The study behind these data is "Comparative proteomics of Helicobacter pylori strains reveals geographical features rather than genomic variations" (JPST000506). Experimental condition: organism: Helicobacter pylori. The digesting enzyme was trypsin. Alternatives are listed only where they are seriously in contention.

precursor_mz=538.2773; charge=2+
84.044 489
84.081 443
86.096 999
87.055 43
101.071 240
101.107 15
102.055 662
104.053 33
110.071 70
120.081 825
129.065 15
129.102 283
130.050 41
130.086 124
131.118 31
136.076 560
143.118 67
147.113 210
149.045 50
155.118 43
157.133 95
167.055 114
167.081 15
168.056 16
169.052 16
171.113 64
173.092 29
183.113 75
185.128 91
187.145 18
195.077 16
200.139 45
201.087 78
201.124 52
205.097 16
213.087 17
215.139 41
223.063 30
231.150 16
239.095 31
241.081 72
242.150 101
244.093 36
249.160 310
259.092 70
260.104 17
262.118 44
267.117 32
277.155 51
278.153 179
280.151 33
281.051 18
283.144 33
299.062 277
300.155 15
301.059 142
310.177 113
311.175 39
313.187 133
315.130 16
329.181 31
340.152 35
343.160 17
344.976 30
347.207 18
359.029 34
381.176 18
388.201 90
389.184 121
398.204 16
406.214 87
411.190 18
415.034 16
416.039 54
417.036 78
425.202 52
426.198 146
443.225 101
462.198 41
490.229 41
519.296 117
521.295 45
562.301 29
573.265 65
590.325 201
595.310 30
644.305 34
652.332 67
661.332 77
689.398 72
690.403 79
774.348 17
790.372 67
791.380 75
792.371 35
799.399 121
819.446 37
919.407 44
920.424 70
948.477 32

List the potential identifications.
LYFGGIDYK [secure, 99%]

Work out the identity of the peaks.
86.096 → Imm-L/I
120.081 → Imm-F
136.076 → Imm-Y
84.081 → Imm-K-NH3
249.160 → a2
129.102 → y1-H2O
147.113 → y1
130.086 → y1-NH3
799.399 → y7
310.177 → y2
406.214 → b3-H2O
652.332 → y6
425.202 → y3
277.155 → b2
262.118 → internal-FGG
595.310 → y5
343.160 → internal-GGID
101.107 → Imm-K

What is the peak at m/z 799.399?
The signal at m/z 799.399 is annotated y7: the last 7 residues (FGGIDYK), charge 1+.

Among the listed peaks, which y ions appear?
y1, y2, y3, y5, y6 and y7.